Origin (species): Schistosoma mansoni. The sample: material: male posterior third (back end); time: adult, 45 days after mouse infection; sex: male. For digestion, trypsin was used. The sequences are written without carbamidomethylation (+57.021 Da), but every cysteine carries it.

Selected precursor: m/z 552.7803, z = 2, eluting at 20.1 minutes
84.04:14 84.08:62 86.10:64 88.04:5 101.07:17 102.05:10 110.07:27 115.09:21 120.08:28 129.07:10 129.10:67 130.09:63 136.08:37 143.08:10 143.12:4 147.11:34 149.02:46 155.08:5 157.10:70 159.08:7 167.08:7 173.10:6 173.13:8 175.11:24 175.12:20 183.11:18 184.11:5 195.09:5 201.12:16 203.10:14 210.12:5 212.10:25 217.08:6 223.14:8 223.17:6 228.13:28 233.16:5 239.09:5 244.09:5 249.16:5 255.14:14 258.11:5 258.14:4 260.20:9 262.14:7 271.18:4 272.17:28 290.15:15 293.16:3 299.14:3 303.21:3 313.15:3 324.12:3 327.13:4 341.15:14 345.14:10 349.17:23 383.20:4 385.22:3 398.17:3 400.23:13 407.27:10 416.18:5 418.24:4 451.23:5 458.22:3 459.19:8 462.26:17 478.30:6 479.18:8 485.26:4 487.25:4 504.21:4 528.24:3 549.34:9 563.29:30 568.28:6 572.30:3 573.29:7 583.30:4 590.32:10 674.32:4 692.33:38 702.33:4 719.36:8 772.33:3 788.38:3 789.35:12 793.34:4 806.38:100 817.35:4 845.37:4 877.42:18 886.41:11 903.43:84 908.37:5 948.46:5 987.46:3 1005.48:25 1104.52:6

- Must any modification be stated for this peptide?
  No reportable modification.

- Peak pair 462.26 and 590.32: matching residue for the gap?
  Gap 128.06: glutamine (Q), residue mass 128.06.

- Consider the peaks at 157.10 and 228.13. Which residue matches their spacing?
  A residue mass of 71.04, that of alanine (A), matches the observed gap of 71.03.

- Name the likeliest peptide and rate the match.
  VGAASEQLSDK [confident]

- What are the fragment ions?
  imm E-H2O = 84.04, imm K-NH3 = 84.08, imm L/I = 86.10, imm D = 88.04, imm Q = 101.07, imm E = 102.05, a(2)+ = 129.10, y(1)-NH3+ = 130.09, y(1)+ = 147.11, b(2)+ = 157.10, b(3)-H2O+ = 210.12, b(3)+ = 228.13, y(2)+ = 262.14, int SEQ-H2O = 327.13, int SEQ = 345.14, y(3)+ = 349.17, int ASEQ = 416.18, int SEQL = 458.22, y(4)+ = 462.26, y(5)-H2O+ = 572.30, y(5)-NH3+ = 573.29, y(5)+ = 590.32, y(6)-NH3+ = 702.33, y(6)+ = 719.36, y(7)-H2O+ = 788.38, y(7)+ = 806.38, y(8)+ = 877.42, y(9)+ = 948.46, y(10)+ = 1005.48
Likely also present: TTPNEYQPR, 2+, precursor 553.27. Ions: y(1)+ = 175.12, b(2)+ = 203.10, y(2)+ = 272.17, y(3)+ = 400.23, y(4)+ = 563.29, y(5)+ = 692.33, y(7)+ = 903.43